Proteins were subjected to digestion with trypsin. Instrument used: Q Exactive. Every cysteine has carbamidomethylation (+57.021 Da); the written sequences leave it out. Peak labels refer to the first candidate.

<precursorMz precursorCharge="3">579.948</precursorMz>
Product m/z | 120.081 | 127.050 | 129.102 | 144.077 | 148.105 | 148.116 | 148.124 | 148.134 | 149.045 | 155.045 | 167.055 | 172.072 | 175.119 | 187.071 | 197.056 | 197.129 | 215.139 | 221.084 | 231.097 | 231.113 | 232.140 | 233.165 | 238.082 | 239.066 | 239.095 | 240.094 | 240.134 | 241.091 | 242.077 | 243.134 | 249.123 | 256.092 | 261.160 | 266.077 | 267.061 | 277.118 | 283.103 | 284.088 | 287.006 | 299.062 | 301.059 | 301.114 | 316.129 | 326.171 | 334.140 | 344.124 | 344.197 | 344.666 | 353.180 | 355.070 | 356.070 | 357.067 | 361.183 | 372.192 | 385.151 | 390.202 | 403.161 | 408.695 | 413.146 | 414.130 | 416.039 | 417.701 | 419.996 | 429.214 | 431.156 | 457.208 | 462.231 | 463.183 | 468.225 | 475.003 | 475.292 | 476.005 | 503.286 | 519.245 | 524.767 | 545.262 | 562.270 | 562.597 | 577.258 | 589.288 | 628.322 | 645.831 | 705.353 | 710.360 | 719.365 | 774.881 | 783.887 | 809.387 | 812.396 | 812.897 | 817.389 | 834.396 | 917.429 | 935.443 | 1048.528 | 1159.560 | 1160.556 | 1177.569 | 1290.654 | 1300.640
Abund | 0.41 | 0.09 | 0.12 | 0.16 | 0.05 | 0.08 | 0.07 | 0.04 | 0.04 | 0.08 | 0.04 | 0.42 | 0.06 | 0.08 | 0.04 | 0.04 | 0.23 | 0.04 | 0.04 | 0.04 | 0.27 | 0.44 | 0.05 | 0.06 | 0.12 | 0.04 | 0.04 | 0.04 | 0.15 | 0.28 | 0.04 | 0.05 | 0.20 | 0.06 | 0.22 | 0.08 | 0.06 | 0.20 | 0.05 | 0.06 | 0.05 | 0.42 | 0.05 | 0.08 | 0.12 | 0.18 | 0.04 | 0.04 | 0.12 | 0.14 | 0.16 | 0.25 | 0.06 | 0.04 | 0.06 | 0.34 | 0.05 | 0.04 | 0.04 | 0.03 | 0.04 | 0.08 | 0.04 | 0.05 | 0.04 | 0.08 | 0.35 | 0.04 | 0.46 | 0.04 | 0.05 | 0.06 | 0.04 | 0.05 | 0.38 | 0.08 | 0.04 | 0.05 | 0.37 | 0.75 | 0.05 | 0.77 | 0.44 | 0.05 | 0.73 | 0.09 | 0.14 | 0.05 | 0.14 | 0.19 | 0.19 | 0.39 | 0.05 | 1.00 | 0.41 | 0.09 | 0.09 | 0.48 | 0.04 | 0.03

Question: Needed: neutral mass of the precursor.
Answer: With 1.00728 as the proton mass, (m/z − 1.00728) × 3 = 1736.822 Da.

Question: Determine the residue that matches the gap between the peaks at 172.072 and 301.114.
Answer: The residue matching the gap of 129.042 is glutamate (E), residue mass 129.043.

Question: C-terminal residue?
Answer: R (arginine).

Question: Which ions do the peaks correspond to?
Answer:
120.081 Imm-F
144.077 a2
155.045 b2-NH3
172.072 b2
175.119 y1
187.071 int GE
197.129 int IT-H2O
215.139 int IT
231.097 int TE
232.140 y2
233.165 int FI-CO
243.134 int IE
249.123 int EF-CO
261.160 int FI
277.118 int EF
283.103 b3-H2O
284.088 b3-NH3
301.114 b3
316.129 int GEF-H2O
334.140 int GEF
344.666 y6-NH3^2
353.180 y6^2
361.183 y3
372.192 int EFI-H2O
390.202 int EFI
408.695 y7-H2O^2
417.701 y7^2
431.156 b4-NH3
462.231 y4
468.225 y8^2
503.286 int FIEI
519.245 int EFIE
524.767 y9^2
577.258 y5
589.288 y10^2
645.831 y11^2
705.353 y6
710.360 y12-H2O^2
719.365 y12^2
774.881 y13-H2O^2
783.887 y13^2
812.396 y14^2
812.897 y14^2 isotope
834.396 y7
917.429 y8-H2O
935.443 y8
1048.528 y9
1159.560 y10-H2O
1160.556 y10-H2O isotope
1177.569 y10
1290.654 y11

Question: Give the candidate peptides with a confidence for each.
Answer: NGEFIEITEKDTEGR
Assignment confidence: 99%

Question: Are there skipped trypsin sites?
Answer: The missed-cleavage count is 1, with no cut after K10.